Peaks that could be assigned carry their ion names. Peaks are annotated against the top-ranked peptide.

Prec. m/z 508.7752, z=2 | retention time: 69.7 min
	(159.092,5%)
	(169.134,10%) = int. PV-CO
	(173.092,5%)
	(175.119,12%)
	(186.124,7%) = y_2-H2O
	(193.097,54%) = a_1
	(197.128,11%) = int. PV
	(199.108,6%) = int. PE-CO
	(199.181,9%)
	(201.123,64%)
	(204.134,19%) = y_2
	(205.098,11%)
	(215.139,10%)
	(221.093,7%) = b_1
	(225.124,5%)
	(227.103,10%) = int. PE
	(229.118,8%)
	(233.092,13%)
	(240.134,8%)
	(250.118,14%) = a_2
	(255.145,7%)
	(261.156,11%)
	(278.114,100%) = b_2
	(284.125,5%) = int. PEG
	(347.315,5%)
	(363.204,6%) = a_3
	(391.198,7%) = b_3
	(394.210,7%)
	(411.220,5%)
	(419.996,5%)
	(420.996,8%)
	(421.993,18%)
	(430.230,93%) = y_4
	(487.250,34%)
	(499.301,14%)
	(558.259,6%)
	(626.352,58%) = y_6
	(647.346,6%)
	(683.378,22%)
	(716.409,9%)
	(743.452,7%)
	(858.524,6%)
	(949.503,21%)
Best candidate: (+57.02)-YGIPVPEGK (85%)
Elemental formula: C47H73N11O14; Monoisotopic mass: 1015.5338 Da; Intensity explained: 55%; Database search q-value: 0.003; From protein: Succinate--CoA ligase [ADP-forming] subunit beta (sucC, O67546); Organism: Aquifex aeolicus; Observed mass: 1015.536 Da; Order not shown by the fragments: P4-V5, P6-E7, G8-K9

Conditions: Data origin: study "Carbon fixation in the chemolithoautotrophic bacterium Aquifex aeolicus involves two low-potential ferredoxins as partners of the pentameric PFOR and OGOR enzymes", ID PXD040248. The sample was prepared from Aquifex aeolicus. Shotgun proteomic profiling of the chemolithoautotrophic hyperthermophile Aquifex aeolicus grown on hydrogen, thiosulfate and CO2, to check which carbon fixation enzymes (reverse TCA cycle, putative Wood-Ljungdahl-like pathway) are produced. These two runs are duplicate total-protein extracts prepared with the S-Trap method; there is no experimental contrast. Experimental condition: strain: VF5; material: cells; medium: SME mineral medium with H2/CO2 and thiosulfate; time: late exponential phase; extract: soluble fraction. Proteins were cut into peptides with trypsin. MS2 spectra: HCD, acquired on Q Exactive.